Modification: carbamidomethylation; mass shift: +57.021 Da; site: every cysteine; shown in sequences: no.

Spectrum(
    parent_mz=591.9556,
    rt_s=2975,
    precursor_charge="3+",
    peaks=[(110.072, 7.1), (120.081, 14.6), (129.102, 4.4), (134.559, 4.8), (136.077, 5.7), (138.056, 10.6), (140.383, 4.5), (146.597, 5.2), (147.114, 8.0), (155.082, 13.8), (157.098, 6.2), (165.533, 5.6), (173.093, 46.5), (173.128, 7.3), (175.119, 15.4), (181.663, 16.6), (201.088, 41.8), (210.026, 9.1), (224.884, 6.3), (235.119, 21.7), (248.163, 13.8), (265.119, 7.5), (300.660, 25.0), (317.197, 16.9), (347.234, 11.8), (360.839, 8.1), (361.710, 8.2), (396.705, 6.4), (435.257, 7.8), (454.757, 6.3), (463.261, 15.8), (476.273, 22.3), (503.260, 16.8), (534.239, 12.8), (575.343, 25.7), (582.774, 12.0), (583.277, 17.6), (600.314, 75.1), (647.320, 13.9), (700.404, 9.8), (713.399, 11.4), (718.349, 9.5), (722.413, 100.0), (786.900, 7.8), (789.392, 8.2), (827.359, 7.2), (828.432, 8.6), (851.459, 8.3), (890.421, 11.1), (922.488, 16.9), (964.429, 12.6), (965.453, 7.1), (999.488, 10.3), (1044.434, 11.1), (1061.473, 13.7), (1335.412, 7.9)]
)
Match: PHPSDLQNGDLPADAAR
Estimated confidence: near certain
Not ruled out: none found
Modified residues: none
Elemental formula: C74H116N24O27
Calculated mass: 1772.8442 Da
Precursor error: +0.4 ppm
Matched intensity: 33%
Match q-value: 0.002
Source protein: Probable peptidoglycan biosynthesis protein MviN (mviN, P9WJK3)
Species: Mycobacterium tuberculosis
Stretches of unproven order: P1-H2, P3-D5, N8-G9, A13-D14
Peak identities: 175.119 -> y1 +R; 317.197 -> y3 +AA; 503.260 -> y5 +AD; 600.314 -> y6 +P; 300.660 -> y6²⁺; 713.399 -> y7 +L; 828.432 -> y8 +D; 999.488 -> y10 +NG; 235.119 -> b2 +PH; 534.239 -> b5 +PSD; 647.320 -> b6 +L; 1061.473 -> b10; 583.277 -> y6-NH3; 1044.434 -> b10-NH3; 110.072 -> Imm-H

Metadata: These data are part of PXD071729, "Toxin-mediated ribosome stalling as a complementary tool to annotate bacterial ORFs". The sample originates from Mycobacterium tuberculosis H37Rv. The digesting enzyme was trypsin. The experiment used Orbitrap Eclipse as its mass spectrometer.